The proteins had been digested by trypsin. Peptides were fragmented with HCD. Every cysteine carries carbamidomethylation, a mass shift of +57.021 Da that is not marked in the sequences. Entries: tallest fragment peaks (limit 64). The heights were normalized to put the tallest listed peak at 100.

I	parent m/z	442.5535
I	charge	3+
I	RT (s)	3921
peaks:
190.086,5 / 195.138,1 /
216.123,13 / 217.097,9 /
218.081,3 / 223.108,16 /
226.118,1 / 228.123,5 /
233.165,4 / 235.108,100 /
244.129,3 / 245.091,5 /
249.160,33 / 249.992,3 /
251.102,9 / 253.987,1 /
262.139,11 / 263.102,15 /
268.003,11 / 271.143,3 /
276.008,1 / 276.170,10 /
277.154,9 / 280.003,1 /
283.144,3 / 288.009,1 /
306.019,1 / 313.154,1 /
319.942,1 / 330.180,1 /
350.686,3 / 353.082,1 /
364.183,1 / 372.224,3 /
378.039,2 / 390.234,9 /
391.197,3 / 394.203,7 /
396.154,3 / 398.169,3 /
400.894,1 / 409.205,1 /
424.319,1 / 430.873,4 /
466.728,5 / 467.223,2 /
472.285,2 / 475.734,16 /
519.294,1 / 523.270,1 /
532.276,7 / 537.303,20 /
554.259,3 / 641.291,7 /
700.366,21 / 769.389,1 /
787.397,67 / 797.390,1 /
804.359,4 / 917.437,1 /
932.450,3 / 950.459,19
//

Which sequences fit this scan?
- DFLYSYFKDK [almost certain]

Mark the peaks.
262.14 (y2+); 390.23 (y3+); 537.30 (y4+); 700.37 (y5+); 350.69 (y5++); 787.40 (y6+); 394.20 (y6++); 950.46 (y7+); 475.73 (y7++); 532.28 (y8++); 263.10 (b2+); 244.13 (y2-H2O+); 372.22 (y3-H2O+); 519.29 (y4-H2O+); 769.39 (y6-H2O+); 932.45 (y7-H2O+); 466.73 (y7-H2O++); 467.22 (y7-NH3++); 523.27 (y8-H2O++); 245.09 (b2-H2O+); 235.11 (a2+); 223.11 (internal-YS-CO); 249.16 (internal-LY-CO); 251.10 (internal-YS); 276.17 (internal-FK); 277.15 (internal-LY); 364.18 (internal-LYS); 391.20 (internal-FKD); 398.17 (internal-SYF); 554.26 (internal-YFKD)

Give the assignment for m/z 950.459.
The peak at m/z 950.459 is assigned to y7+, which represents the last 7 residues (YSYFKDK), charge 1+.

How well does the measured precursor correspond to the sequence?
The expected m/z is 442.5519, making the error +3.6 ppm.

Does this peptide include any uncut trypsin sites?
Number missed: 1, directly after K8.